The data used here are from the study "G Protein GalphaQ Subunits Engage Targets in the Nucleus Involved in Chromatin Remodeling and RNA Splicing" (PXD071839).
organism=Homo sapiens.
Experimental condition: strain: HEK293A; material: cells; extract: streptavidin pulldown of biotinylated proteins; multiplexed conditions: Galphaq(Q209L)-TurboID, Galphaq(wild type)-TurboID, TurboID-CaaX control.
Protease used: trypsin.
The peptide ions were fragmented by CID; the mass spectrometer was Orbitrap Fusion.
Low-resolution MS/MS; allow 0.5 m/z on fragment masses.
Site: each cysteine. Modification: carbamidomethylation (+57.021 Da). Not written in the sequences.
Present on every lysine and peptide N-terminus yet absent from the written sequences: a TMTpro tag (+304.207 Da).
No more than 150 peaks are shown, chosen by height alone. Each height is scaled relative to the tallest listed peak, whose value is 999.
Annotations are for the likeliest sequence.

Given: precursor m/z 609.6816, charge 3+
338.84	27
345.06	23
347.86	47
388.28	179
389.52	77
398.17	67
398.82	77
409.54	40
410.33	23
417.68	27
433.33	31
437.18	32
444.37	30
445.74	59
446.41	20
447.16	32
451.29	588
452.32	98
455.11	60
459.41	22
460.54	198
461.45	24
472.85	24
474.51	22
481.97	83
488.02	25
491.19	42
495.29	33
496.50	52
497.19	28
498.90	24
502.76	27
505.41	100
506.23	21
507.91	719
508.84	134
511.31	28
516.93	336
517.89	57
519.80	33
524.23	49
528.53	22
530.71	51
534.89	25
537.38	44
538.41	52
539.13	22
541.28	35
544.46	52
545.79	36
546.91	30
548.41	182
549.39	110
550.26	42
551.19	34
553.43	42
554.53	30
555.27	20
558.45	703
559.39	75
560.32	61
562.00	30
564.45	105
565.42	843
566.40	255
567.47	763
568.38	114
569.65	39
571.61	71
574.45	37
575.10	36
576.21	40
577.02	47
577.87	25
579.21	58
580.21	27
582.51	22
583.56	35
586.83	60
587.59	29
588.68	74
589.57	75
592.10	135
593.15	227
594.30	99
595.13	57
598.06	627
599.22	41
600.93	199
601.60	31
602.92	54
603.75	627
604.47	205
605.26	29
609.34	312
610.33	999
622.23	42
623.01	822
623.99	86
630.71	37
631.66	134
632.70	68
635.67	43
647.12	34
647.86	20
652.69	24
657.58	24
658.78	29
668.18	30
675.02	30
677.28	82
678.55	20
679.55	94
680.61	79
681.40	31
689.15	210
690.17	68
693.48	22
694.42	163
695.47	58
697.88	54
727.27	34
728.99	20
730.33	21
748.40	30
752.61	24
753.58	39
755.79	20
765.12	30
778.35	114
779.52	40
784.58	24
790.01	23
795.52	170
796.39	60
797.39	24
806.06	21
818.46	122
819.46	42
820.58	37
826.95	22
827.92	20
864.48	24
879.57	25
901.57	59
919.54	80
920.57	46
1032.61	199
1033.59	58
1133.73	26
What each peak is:
y1 +K	451.29
y2 +N	565.42
y3 +E	694.42
y4 +T	795.52
y6^2 +TL	505.41
b5	818.46
b6 +T	919.54
b6^2	460.54
b7 +L	1032.61
b7^2	516.93
b8 +T	1133.73
b8^2	567.47
b10^2 +EN	689.15
b7-H2O^2	507.91
b8-H2O^2	558.45
b9-H2O^2	623.01
a3 or y2-NH3	548.41
precursor-H2O^3	603.75
y1 isotope	452.32
y2 isotope	566.40
y3 isotope	695.47
y4 isotope	796.39
b5 isotope	819.46
b6 isotope	920.57
b7 isotope	1033.59
Top hit: GVDLETLTENK - 99%
Mods: only the fixed ones; Chemical formula: C67[13C]14H137N15[15N]4O27; Precursor error: -2.9 ppm; Bond coverage: 6 of 10